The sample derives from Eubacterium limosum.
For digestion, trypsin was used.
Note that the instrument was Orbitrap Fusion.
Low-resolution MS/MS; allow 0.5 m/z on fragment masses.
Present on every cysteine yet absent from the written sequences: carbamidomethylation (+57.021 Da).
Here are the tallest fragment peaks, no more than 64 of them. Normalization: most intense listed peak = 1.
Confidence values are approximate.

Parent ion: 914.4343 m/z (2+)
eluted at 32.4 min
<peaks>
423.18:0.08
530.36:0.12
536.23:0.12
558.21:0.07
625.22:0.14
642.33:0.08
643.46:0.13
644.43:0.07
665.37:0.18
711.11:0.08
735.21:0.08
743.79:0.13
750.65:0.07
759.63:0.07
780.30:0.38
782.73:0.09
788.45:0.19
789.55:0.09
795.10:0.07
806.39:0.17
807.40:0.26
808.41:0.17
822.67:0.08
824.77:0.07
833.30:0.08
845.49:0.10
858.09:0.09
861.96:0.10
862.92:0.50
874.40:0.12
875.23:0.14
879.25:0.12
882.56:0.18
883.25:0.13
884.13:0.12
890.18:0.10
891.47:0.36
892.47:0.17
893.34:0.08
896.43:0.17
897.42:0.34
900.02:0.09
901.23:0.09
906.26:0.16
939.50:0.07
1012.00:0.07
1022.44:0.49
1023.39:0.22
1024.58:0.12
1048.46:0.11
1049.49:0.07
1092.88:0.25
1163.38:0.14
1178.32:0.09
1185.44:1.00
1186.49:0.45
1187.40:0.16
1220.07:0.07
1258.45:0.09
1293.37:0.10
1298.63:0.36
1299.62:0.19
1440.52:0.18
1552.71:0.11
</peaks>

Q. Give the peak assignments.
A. 423.18 y3; 536.23 y4; 665.37 y5; 780.30 y6; 1022.44 y8; 1185.44 y9; 1298.63 y10; 807.40 y13^2+; 858.09 y14^2+; 530.36 b5; 806.39 b7; 1048.46 b9; 1163.38 b10; 1552.71 b13; 625.22 b6-H2O; 1023.39 y8 isotope; 1049.49 b9 isotope; 1186.49 y9 isotope; 1299.62 y10 isotope

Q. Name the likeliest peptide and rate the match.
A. ITEGEIYIEDELM[Oxidation]EK
Estimated probability: 99%
Other possibilities: none

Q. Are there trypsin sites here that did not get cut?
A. No missed sites.

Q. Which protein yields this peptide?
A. Amino acid ABC transporter ATP-binding protein (PTZ04_02140, A0ABT5UJH8), residues 55 to 69; it is shared, with other genes numbering 2.

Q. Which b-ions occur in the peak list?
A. b5, b7, b9, b10 and b13.